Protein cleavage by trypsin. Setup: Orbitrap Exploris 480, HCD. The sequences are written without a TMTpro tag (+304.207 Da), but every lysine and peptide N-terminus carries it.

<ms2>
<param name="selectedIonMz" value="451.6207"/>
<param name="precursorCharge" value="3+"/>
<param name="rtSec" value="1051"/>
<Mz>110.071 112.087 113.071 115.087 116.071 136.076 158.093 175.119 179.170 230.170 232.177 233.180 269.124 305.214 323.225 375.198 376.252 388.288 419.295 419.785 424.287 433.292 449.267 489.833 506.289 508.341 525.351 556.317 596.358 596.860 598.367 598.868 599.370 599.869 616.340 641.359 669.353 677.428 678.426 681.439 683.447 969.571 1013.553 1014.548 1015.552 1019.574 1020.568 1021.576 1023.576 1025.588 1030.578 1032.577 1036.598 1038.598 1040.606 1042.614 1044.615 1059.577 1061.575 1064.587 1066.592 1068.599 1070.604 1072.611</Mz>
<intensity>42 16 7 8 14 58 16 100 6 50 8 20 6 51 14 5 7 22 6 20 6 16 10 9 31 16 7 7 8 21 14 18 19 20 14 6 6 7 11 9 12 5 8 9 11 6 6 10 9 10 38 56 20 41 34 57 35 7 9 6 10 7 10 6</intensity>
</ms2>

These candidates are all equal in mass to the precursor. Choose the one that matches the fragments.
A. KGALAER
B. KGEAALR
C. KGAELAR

Best fit: A
Tally of matched b and y ions: 6 for A, 2 for B and 3 for C.

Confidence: 0.99
What each peak is: 112.087 = immonium R-NH3, 158.093 = y(1)-NH3, 175.119 = y(1), 305.214 = whole tag, 375.198 = y(3), 424.287 = b(3)-H2O++, 433.292 = b(3)++, 489.833 = b(4)++, 525.351 = b(5)++, 616.340 = y(6)